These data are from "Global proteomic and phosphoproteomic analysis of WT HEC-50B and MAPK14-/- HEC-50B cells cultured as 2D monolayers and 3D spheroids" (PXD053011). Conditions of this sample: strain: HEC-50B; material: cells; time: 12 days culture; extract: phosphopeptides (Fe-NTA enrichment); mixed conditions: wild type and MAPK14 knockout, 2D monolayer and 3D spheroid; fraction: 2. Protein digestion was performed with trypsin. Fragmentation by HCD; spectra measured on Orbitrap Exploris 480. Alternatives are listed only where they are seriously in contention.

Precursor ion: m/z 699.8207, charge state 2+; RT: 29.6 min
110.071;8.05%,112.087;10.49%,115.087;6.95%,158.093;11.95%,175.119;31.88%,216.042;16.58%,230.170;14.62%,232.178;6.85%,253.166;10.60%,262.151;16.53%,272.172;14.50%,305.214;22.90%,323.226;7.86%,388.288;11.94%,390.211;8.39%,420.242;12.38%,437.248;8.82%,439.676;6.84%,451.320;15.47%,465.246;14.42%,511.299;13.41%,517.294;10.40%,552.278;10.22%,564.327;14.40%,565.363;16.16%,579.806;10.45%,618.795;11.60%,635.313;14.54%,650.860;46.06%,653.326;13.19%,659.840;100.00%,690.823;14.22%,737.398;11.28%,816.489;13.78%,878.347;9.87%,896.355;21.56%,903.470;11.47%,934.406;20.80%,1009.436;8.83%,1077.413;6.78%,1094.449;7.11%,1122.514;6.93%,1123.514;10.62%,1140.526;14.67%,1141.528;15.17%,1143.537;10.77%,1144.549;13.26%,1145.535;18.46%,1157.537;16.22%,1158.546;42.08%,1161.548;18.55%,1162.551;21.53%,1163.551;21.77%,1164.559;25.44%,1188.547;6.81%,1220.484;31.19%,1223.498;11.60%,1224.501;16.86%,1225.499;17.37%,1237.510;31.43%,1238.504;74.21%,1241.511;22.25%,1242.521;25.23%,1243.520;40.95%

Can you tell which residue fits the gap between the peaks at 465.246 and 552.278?
The difference is 87.032, which corresponds to serine (S), residue mass 87.032.

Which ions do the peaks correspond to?
175.119 y1 | 305.214 whole tag | 896.355 b4 | 934.406 y7 | 216.042 imm(Y(ph)) | 262.151 y2 | 635.313 b3-H2O | 465.246 b1 | 690.823 precursor-H2O++ | 653.326 b3 | 158.093 y1-NH3 | 112.087 imm(R-NH3) | 552.278 b2 | 878.347 b4-H2O | 1009.436 b5 | 437.248 a1 | 390.211 y3

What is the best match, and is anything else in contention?
[+304.2071]-C[+57.0215]STY[+79.9663]LQSR - 0.99

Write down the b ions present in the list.
b1, b2, b3, b4 and b5.

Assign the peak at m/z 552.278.
m/z 552.278 represents b2, namely the first 2 residues (CS), charge 1+.